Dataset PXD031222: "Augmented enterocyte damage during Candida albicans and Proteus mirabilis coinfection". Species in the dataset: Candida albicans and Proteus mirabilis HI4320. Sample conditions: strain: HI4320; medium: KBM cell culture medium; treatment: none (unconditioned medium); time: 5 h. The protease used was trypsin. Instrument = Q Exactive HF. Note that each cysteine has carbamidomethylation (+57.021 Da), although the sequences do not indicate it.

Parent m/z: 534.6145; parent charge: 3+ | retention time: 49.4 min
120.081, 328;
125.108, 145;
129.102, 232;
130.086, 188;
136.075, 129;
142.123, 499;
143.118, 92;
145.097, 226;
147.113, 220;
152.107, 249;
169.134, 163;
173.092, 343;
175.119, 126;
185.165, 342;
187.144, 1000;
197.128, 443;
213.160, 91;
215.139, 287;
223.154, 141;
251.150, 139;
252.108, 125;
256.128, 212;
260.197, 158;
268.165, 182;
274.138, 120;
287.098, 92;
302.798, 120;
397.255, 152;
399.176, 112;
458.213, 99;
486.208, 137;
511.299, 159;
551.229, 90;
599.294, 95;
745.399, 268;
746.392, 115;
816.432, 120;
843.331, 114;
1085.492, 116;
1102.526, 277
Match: LTATIGDNASFNHIK [0.99]
PTMs: none
Calculated mass: 1600.8209 Da
Bonds covered: 8 of 14
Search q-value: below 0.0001
Protein's organism: Proteus mirabilis
Precursor neutral mass: 1600.822 Da
Order taken from the database: L1-T2, A3-I5, G6-N8, S10-F11
Explained peaks: 147.113 is y1 +K, 260.197 is y2 +I, 397.255 is y3 +H, 511.299 is y4 +N, 745.399 is y6 +SF, 816.432 is y7 +A, 1102.526 is y10 +GDN, 215.139 is b2 +LT, 129.102 is y1-H2O, 130.086 is y1-NH3, 1085.492 is y10-NH3, 197.128 is b2-H2O, 268.165 is b3-H2O, 187.144 is a2, 145.097 is internal-TA-CO, 173.092 is internal-TA, 223.154 is internal-HI-CO, 251.150 is internal-HI, 252.108 is internal-NH, 256.128 is internal-TAT-H2O, 274.138 is internal-TAT, 287.098 is internal-GDN, 399.176 is internal-FNH, 486.208 is internal-SFNH, 120.081 is F immonium